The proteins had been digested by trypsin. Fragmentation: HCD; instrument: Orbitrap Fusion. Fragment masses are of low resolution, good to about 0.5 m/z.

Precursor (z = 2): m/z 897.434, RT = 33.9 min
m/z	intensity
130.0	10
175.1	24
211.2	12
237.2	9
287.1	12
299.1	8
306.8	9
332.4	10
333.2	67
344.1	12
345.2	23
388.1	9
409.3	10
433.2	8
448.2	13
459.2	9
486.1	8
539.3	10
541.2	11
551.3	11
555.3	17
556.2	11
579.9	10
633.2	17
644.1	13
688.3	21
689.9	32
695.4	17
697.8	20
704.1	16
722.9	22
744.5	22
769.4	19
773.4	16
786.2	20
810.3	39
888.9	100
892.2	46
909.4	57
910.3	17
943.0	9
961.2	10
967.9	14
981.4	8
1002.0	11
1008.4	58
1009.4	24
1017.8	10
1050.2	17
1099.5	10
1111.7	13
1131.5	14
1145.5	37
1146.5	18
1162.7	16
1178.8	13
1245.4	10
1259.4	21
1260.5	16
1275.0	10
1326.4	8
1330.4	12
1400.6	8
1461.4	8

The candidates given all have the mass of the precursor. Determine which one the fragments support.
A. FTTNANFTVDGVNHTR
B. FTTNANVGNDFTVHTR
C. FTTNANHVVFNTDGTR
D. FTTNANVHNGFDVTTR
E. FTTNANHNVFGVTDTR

C = FTTNANHVVFNTDGTR.

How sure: very high, 99%
Matched peaks:
175.1  y1+
333.2  y3+
448.2  y4+
769.4  b7-NH3+
773.4  y14++
786.2  b7+
810.3  y7+
892.2  y8-NH3+
909.4  y8+
910.3  y8+ 13C
1008.4  y9+
1009.4  y9+ 13C
1131.5  b10+
1145.5  y10+
1146.5  y10+ 13C
1245.4  b11+
1259.4  y11+
1260.5  y11+ 13C
1330.4  y12+
1461.4  b13+